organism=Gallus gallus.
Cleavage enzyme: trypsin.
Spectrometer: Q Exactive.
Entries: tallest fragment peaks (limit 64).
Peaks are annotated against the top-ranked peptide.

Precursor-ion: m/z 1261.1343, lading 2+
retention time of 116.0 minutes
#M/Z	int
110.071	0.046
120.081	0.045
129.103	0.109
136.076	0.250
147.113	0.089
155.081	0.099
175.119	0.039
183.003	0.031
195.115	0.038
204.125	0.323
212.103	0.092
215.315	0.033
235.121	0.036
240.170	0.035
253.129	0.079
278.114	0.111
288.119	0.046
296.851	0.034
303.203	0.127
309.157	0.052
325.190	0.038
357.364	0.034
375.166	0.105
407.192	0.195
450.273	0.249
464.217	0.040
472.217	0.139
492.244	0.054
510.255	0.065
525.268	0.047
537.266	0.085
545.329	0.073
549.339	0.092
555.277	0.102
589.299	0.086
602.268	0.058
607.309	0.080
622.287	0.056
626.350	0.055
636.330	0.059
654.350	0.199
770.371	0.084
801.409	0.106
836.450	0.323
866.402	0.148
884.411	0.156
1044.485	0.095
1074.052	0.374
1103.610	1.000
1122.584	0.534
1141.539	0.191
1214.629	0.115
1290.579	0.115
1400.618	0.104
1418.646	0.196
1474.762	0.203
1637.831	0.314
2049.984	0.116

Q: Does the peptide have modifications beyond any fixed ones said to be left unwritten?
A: No modifications to list.

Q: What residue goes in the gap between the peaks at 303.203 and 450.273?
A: The gap amounts to 147.070; the matching residue is phenylalanine (F) at residue mass 147.068.

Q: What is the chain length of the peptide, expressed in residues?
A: Peptide length = 25 residues.

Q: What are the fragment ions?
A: 147.11 is y1+ +K; 303.20 is y3+ +VG; 450.27 is y4+ +F; 549.34 is y5+ +V; 836.45 is y8+ +GTE; 1103.61 is y11+ +PGI; 1474.76 is y15+; 1637.83 is y16+ +Y; 1074.05 is y21++; 1122.58 is y22++ +P; 278.11 is b3+ +YGG; 375.17 is b4+ +P; 472.22 is b5+ +P; 884.41 is b9+; 1290.58 is b13+; 1418.65 is b14+ +Q; 129.10 is y1-H2O+; 1214.63 is y12-NH3+; 866.40 is b9-H2O+; 155.08 is int(GP); 212.10 is int(GGP); 288.12 is int(GTE); 309.16 is int(GGPP); 407.19 is int(PPPD); 510.26 is int(PPDTV); 555.28 is int(PGIGTE); 607.31 is int(PPPDTV); 120.08 is immonium F; 136.08 is immonium Y

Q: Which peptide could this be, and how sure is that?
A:
  YGGPPPDTVYSGVQPGIGTEVFVGK, very high, 99%

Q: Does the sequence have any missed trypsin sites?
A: Missed cleavages: none.

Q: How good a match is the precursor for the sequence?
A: The calculated value is m/z 1261.1341, and the resulting error is +0.2 ppm.

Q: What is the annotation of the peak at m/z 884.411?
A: The ion observed at m/z 884.411 is b9+. It represents the first 9 residues (YGGPPPDTV), charge 1+.